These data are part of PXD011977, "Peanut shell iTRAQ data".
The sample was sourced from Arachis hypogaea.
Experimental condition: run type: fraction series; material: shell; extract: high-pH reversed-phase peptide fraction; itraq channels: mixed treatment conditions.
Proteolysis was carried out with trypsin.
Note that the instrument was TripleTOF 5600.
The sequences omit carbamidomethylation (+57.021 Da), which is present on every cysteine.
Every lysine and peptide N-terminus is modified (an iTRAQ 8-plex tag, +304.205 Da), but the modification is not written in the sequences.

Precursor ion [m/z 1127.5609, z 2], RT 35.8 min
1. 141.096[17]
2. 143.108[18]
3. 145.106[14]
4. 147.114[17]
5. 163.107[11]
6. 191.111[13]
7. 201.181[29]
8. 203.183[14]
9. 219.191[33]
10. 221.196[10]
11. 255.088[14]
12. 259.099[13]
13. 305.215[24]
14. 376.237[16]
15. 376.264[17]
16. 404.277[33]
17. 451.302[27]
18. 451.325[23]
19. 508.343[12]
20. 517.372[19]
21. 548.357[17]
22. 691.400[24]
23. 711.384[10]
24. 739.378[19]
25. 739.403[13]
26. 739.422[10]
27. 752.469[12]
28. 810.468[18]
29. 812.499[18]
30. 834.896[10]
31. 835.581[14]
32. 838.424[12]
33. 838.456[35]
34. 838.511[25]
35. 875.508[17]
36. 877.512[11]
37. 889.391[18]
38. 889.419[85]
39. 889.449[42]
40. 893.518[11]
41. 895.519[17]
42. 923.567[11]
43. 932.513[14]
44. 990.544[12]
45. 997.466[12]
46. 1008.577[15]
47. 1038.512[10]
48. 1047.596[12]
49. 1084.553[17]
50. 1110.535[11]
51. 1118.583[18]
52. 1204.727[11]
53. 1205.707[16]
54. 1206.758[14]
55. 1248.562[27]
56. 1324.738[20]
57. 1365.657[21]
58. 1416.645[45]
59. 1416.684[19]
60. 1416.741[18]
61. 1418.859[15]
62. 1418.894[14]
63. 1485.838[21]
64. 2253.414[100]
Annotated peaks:
y8	889.419
y13	1416.645
b5	838.456
y11	1248.562
a5	810.468
b4	739.403
Call: TGEFVPAPFDPASVDNMR [60%]
Neutral mass: 2253.107 Da